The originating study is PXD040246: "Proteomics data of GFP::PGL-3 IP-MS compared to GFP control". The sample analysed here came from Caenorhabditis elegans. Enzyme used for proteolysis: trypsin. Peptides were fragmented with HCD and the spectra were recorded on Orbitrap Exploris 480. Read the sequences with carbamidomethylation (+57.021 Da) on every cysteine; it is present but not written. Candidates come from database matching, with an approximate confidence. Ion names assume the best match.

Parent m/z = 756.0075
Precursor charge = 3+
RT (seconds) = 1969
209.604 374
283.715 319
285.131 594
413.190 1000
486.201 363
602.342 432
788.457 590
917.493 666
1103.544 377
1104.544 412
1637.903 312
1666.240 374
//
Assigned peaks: y5 = 602.342, y7 = 788.457, y8 = 917.493, y10 = 1103.544, b2 = 285.131, b3 = 413.190, y10 13C = 1104.544
Matches:
* FHQPYDNCTGEESVNLEVK, 90%
PTMs: only the fixed ones; Formula: C97H144N26O35S; Precursor mass error: -0.1 ppm; Explained intensity: 70%; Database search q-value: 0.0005; Protein match: ATP-dependent DNA helicase (CELE_Y69H2.7, K8F7X9); Precursor neutral mass: 2265.001 Da